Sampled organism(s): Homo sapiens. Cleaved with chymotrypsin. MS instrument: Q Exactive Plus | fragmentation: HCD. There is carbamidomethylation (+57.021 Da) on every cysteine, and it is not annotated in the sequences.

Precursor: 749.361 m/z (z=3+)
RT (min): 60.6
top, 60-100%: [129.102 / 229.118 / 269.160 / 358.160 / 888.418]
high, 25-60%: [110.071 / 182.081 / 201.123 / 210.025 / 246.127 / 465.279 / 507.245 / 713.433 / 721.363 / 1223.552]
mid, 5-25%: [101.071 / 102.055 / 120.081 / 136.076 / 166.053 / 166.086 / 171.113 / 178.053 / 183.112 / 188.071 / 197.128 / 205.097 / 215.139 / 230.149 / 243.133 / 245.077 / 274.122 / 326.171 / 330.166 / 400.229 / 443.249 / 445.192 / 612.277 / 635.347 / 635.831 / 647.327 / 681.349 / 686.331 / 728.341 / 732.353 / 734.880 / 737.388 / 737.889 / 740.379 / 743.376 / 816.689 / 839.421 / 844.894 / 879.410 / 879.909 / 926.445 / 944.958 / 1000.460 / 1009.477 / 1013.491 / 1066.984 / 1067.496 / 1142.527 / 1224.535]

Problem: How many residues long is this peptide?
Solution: 21 residues in total.

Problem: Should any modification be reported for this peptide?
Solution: No modification to report.

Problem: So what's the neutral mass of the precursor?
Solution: Taking the proton mass 1.00728 off the m/z and then multiplying by 3 gives 2245.061 Da.

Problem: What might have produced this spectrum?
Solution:
1. LDEISSTETKESSGTSEPVHL (almost certain)

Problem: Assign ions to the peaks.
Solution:
358.160  b3
229.118  b2
888.418  y17^2+
269.160  y2
110.071  imm H
201.123  a2
465.279  y4
507.245  y10^2+
102.055  imm E
944.958  y18^2+
215.139  int(EI-CO)
1013.491  y10
1009.477  y19^2+
1142.527  y11
844.894  y16^2+
245.077  int(DE)
681.349  y6
879.909  y17-NH3^2+
197.128  int(PV)
839.421  y8
1066.984  y20^2+
686.331  y13^2+
879.410  y17-H2O^2+
326.171  int(EPV)
243.133  int(EI)
230.149  int(TK)
926.445  y9
1000.460  y19-H2O^2+
728.341  b7-H2O
445.192  int(DEIS)
330.166  a3